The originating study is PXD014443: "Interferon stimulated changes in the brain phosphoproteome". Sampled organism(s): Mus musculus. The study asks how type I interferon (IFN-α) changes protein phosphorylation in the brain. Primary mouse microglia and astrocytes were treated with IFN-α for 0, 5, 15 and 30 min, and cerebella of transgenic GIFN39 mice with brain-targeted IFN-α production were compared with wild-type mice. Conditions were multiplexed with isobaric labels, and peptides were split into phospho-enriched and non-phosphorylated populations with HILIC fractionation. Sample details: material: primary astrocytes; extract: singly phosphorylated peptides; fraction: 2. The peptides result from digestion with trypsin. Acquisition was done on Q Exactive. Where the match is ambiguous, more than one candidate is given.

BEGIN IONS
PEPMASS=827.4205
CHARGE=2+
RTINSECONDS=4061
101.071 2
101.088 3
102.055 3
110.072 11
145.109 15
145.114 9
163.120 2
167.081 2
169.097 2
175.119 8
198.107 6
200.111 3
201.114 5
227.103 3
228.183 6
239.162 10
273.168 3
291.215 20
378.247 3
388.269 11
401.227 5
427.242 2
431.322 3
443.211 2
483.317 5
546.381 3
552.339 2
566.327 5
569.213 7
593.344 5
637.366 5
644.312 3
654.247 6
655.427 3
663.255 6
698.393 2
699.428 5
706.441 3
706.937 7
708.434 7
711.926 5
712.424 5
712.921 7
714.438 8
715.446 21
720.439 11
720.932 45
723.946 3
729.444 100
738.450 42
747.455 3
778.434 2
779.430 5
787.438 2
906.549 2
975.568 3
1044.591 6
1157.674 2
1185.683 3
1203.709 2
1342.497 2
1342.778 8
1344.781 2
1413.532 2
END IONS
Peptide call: (+144.10)-RLS(+79.97)S(+79.97)LRASTSK(+144.10)
Confidence in the match: 90%
Competing matches: none
Modifications: an iTRAQ 4-plex tag on the N-terminus, phosphorylation on S3, phosphorylation on S4 and an iTRAQ 4-plex tag on K11 | Elemental formula: C57[13C]6H118N20[15N]2O25P2 | Error: +0.5 ppm | Intensity explained: 12% | Bond coverage: 5 of 10 | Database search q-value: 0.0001 | Protein match: Small ribosomal subunit protein eS6 (Rps6, P62754) | Location: 233-243 | Organism: Mus musculus | Observed mass: 1652.826 Da
Annotation: 291.215 is y1, 145.109 is cleaved tag, 483.317 is b3-H3PO4, 637.366 is y5, 566.327 is y4, 378.247 is y2, 975.568 is y8-H3PO4, 778.434 is precursor-H3PO4^2, 906.549 is y7